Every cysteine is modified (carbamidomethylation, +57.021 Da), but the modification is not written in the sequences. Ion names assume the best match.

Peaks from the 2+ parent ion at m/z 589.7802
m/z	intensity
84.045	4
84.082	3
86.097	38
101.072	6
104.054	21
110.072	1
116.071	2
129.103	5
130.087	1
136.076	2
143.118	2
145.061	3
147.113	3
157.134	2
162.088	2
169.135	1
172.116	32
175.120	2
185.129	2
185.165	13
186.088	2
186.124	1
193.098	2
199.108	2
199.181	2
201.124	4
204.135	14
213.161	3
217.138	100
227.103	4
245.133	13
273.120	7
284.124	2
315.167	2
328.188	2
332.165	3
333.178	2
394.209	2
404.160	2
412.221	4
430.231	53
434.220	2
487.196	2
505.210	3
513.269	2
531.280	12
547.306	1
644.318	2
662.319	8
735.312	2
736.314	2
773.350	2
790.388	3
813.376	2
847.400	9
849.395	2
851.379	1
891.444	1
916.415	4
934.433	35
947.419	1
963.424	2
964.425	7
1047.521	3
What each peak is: y1 +K (147.11); y2 +G (204.14); y3 +E (333.18); y4 +P (430.23); y5 +T (531.28); y6 +M (662.32); y8 +GQ (847.40); y9 +S (934.43); y10 +I (1047.52); b2 +MI (245.13); b3 +S (332.17); y1-H2O (129.10); y1-NH3 (130.09); y2-H2O (186.12); y3-H2O (315.17); y4-H2O (412.22); y5-H2O (513.27); y7-NH3 (773.35); y9-H2O (916.42); a2 (217.14); internal SG (145.06); internal GQ (186.09); internal TP (199.11); internal IS (201.12); internal PE (227.10); internal SGQ (273.12); internal PEG (284.12); internal SGQM (404.16); imm E-H2O (84.05); imm K-NH3 (84.08); imm L/I (86.10); imm Q (101.07); imm M (104.05)
Candidate: MISGQMTPEGK, high
PTMs: none; Error: -1.1 ppm; Intensity explained: 78%; Backbone bonds with an ion: 9 of 10; Species: Gibberella zeae; Residues whose order the peaks leave open: G4-Q5

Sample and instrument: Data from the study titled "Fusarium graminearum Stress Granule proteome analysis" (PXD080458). Material from Fusarium graminearum was analysed. Recorded for this sample: extract: stress granule-enriched fraction. The digestion used trypsin. MS/MS acquired on Q Exactive.